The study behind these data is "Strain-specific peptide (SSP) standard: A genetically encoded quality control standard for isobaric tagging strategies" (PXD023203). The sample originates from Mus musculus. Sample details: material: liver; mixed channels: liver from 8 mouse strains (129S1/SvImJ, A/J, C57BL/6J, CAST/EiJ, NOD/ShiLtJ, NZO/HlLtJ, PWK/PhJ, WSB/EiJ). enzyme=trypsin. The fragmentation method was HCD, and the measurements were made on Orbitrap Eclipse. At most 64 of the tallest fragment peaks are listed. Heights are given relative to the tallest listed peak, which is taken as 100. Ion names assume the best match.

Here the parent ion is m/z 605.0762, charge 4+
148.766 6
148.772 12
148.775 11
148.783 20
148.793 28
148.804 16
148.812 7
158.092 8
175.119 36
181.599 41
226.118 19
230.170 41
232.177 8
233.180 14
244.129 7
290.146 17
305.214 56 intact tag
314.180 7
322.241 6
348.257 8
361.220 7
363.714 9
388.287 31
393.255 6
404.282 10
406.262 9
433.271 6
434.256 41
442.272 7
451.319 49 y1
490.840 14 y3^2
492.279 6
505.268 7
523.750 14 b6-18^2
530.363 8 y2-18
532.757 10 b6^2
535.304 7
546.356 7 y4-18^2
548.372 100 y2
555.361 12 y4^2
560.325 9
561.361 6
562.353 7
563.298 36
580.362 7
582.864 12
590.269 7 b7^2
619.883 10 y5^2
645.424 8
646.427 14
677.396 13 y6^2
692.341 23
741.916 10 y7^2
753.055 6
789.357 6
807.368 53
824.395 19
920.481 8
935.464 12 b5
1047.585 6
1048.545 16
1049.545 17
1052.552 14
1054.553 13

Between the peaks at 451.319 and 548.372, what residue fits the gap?
The peaks are 97.053 apart, matching proline (P) with residue mass 97.053.

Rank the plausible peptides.
EEEDK[TMTpro]EDEEK[TMTpro]PK[TMTpro]
Posterior probability: 0.99

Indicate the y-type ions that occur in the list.
y1, y2, y3, y4, y5, y6 and y7.

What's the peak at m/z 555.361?
The peak at m/z 555.361 comes from y4^2, that is, the last 4 residues (EKPK), charge 2+.

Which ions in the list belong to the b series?
b5, b6 and b7.

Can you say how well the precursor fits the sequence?
Referenced to the computed m/z of 605.0771, the error is -1.4 ppm.